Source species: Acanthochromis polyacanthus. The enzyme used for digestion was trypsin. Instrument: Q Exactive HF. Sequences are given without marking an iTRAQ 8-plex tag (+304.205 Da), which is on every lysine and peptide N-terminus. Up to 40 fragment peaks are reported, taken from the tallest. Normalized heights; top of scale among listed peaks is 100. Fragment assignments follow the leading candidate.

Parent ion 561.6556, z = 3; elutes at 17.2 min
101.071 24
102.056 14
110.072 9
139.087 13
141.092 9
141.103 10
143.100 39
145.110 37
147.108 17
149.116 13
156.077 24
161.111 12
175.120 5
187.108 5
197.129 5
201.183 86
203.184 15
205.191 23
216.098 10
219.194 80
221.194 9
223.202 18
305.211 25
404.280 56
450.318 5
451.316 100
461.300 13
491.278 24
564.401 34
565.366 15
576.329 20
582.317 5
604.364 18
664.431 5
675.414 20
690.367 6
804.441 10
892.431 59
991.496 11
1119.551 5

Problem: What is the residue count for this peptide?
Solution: 10 residues in total.

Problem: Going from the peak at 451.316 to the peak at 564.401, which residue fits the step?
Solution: The step is 113.085; leucine or isoleucine (L/I) has residue mass 113.084 and matches it.

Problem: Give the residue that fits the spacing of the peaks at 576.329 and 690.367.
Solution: Measured gap 114.038 versus residue mass 114.043: a match to asparagine (N).

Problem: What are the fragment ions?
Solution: 451.316 (y1 +K), 564.401 (y2 +I), 404.280 (b1 +V), 461.300 (b2 +G), 576.329 (b3 +D), 690.367 (b4 +N), 892.431 (b6 +SD), 991.496 (b7 +V), 1119.551 (b8 +Q), 101.071 (imm Q), 305.211 (cleaved tag)

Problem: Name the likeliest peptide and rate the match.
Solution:
  VGDNSDVQIK [99%]